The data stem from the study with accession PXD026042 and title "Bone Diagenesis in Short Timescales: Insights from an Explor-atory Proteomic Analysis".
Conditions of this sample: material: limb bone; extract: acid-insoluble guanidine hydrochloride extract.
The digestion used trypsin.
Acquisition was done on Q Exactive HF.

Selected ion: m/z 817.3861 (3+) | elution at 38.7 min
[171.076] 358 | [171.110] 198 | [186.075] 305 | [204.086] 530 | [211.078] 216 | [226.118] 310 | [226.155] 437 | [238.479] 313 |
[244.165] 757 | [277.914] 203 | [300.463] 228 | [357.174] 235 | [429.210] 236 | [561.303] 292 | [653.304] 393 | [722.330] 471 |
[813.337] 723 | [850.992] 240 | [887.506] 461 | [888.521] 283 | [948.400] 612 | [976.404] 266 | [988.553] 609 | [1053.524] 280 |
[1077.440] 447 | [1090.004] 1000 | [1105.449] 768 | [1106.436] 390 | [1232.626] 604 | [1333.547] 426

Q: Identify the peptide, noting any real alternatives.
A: FRGEYC[Carbamidomethyl]YELDETAVRPGYPK, 99%

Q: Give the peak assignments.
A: 226.155 (y2-H2O); 244.165 (y2); 561.303 (y5); 653.304 (b5); 813.337 (b6); 887.506 (y8); 948.400 (a7); 976.404 (b7); 988.553 (y9); 1077.440 (a8); 1105.449 (b8); 1232.626 (y11); 1333.547 (b10)